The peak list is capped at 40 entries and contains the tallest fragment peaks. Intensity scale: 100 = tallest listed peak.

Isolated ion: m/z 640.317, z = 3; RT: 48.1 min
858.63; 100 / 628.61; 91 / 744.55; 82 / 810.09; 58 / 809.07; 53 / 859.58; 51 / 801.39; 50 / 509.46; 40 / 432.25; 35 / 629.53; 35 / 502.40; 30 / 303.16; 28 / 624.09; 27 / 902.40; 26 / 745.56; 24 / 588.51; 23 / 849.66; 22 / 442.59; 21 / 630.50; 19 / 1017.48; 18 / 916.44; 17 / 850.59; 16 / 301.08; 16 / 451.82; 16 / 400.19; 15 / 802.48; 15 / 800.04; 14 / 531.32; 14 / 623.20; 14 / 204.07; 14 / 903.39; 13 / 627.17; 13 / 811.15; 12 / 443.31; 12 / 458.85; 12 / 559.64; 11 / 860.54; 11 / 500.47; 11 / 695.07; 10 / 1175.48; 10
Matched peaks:
- 204.07: y2
- 301.08: b3
- 303.16: y3
- 400.19: b4
- 432.25: y4
- 442.59: b9-H2O++
- 451.82: b9++
- 458.85: y9++
- 500.47: y10-H2O++
- 502.40: b10++
- 509.46: y10++
- 531.32: y5
- 559.64: b11++
- 588.51: b12++
- 695.07: b14++
- 744.55: b15++
- 800.04: b16-H2O++
- 801.39: y8
- 802.48: y8 isotope
- 809.07: b16++
- 810.09: y16++
- 858.63: b17++
- 902.40: b9
- 903.39: b9 isotope
- 916.44: y9
- 1017.48: y10
- 1175.48: b12
Interpretation: NSVVNSDSVTDGVNVEVGK
Chance of being right: 0.99
PTMs: none; Calculated mass: 1917.9280 Da; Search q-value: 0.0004; Order not fixed by the main ion series: N1-V3, N5-V9, V13-N14, G18-K19

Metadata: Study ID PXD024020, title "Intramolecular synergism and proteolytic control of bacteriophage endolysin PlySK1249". The study's record names Streptococcus agalactiae FSL S3-026 and Streptococcus dysgalactiae subsp. equisimilis SK1249. The study examines how the multidomain architecture of the Streptococcus dysgalactiae phage endolysin PlySK1249 (amidase, LysM binding and CHAP endopeptidase domains) contributes to lysis and how host cell wall proteases cleave it. LC-MS/MS was used for three purposes: peptidoglycan digests from the full enzyme and truncated constructs, gel bands of proteolysed endolysin, and size-exclusion fractions of a cell wall protein extract, to identify the proteases. Peptidoglycan digests were filtered (5 kDa) and C18-desalted; gel bands and FASP-digested fractions were trypsin-digested. Nano-LC C18 reversed phase, data-dependent HCD on Q Exactive Plus or Orbitrap Fusion. The digestion used trypsin. Fragment masses are of low resolution, good to about 0.5 m/z.